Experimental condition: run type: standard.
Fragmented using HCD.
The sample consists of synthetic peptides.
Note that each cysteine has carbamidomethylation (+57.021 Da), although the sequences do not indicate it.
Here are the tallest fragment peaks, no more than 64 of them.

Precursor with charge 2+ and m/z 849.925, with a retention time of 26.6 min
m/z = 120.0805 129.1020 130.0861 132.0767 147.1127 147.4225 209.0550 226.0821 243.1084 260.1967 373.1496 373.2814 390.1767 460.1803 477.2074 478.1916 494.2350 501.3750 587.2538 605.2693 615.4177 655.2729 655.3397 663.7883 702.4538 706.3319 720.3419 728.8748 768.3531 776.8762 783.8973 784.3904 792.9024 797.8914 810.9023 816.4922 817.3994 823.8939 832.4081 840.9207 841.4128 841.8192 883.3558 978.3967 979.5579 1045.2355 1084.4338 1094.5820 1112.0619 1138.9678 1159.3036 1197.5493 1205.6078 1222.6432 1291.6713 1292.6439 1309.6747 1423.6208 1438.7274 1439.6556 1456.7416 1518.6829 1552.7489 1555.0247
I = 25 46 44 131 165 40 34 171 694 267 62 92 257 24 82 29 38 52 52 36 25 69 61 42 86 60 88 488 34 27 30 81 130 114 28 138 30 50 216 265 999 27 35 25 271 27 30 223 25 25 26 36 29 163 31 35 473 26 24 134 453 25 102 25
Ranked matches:
- NQFSQDYNSNKIIK	confident
Modified residues: none; Calculated mass: 1697.8373 Da; Backbone bonds with an ion: 13 of 13
Explained peaks:
841.4128	precursor-NH3^2
243.1084	b(2)
728.8748	y(12)^2
1309.6747	y(11)
1456.7416	y(12)
979.5579	y(8)
260.1967	y(2)
840.9207	precursor-H2O^2
390.1767	b(3)
1094.5820	y(9)
226.0821	b(2)-NH3
147.1127	y(1)
1222.6432	y(10)
816.4922	y(7)
1439.6556	b(12)
792.9024	y(13)^2
1552.7489	b(13)
373.2814	y(3)
702.4538	y(6)
477.2074	b(4)
784.3904	y(13)-NH3^2
655.2729	b(11)-NH3^2
373.1496	b(3)-NH3
655.3397	y(11)^2
501.3750	y(4)
587.2538	b(5)-H2O
129.1020	y(1)-H2O
130.0861	y(1)-NH3
663.7883	b(11)^2
605.2693	b(5)
883.3558	b(7)
1292.6439	y(11)-NH3
768.3531	b(13)-NH3^2
1291.6713	y(11)-H2O
783.8973	y(13)-H2O^2
1084.4338	b(9)
478.1916	int. FSQD
1205.6078	y(10)-NH3
776.8762	b(13)^2
120.0805	imm(F)
615.4177	y(5)
1438.7274	y(12)-H2O
460.1803	b(4)-NH3